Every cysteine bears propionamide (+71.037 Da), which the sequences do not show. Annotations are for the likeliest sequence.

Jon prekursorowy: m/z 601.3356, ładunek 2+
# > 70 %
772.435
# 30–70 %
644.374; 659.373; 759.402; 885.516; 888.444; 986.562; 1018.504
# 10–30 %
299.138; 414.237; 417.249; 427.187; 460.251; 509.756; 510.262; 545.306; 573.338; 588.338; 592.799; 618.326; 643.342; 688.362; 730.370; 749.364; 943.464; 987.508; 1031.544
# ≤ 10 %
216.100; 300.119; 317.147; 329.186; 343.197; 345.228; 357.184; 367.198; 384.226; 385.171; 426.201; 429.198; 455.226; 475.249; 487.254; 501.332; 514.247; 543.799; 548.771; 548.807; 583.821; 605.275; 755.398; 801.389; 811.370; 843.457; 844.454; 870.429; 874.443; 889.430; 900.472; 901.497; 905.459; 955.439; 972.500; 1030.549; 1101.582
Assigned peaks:
y3+: 417.249
y4+: 545.306
y5+: 644.374
y6+: 772.435
y7+: 885.516
y8+: 986.562
b2+: 216.100
b3+: 317.147
y6-NH3+: 755.398
y9-H2O++: 548.807
b3-H2O+: 299.138
b3-NH3+: 300.119
int. QTL: 343.197
Peptide: SQTLQVQLER
Confidence: 99%
Could also be: none found
PTMs: none
Calculated monoisotopic mass: 1200.6463 Da
Intensity explained: 35%
Bond coverage: 6 of 9
Neutral mass: 1200.657 Da
Specificity: one end was not made by the enzyme
Order not shown by the fragments: S1-Q2, L8-R10

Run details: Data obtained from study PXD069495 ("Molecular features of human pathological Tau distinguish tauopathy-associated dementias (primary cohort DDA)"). Sample source (organism): Homo sapiens. Sample conditions: material: cerebral cortex; clinical group: Alzheimer disease; extract: sarkosyl-insoluble fraction. The digest was prepared with trypsin. Instrument: timsTOF Pro.